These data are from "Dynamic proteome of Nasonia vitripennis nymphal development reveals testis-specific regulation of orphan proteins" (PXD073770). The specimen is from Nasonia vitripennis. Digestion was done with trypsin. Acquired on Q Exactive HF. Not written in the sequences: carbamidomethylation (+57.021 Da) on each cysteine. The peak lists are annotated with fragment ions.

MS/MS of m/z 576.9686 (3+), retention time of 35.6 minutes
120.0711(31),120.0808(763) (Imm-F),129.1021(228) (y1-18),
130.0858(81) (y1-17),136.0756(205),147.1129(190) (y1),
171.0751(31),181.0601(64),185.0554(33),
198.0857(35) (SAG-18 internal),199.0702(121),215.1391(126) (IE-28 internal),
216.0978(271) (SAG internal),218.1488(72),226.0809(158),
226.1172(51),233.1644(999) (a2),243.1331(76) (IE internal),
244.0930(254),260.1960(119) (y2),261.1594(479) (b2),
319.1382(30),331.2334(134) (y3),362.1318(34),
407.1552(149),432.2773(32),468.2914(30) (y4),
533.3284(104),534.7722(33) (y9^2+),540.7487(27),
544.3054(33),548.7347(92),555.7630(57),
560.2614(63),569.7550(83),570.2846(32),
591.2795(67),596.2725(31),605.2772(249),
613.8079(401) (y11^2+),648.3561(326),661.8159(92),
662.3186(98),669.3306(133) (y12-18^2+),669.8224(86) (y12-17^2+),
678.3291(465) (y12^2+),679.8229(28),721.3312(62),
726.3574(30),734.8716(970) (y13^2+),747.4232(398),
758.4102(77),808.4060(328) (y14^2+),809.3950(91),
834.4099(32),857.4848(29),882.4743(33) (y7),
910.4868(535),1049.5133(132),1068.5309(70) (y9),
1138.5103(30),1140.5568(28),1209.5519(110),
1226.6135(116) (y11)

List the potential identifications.
  LFIESAGEEREHAIK	99%

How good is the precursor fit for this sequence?
A theoretical m/z of 576.9687 puts the error at -0.2 ppm.

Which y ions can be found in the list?
y1, y2, y3, y4, y7, y9, y11, y12, y13 and y14.

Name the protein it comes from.
Ferritin (100116376, A0A7M6UVZ8), residues 80 to 94.

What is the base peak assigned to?
At m/z 233.1644 the ion is a2, which denotes the first 2 residues (LF), charge 1+, minus CO.